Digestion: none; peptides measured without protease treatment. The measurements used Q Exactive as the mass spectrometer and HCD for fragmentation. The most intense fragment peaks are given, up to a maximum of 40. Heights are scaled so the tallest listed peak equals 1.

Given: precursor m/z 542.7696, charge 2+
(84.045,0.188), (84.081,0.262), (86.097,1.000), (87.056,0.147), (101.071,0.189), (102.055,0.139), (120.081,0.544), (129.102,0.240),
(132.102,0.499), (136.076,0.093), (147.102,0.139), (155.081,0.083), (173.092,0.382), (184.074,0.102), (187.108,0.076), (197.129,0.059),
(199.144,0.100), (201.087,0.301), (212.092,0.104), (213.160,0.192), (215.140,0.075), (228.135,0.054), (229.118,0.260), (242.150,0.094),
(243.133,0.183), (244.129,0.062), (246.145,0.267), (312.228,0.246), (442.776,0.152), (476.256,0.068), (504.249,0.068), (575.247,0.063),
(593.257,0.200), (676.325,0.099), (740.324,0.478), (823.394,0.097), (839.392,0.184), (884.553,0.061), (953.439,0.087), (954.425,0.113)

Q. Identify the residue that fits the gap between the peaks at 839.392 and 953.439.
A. A residue mass of 114.043, that of asparagine (N), matches the observed gap of 114.047.

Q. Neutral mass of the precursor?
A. The value is 1083.525 Da, the product of (m/z − 1.00728) and 2.

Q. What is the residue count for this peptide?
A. 9 residues long.

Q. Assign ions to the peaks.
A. 84.081 imm. K-NH3, 86.097 imm. L/I, 87.056 imm. N, 120.081 imm. F, 132.102 y1, 136.076 imm. Y, 228.135 y2-H2O, 229.118 y2-NH3, 244.129 b2, 246.145 y2, 575.247 b5-H2O, 593.257 b5, 740.324 b6, 823.394 y7-H2O, 839.392 b7, 953.439 b8

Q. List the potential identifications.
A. KDYADFVNL [firm]

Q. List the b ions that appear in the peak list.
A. b2, b5, b6, b7 and b8.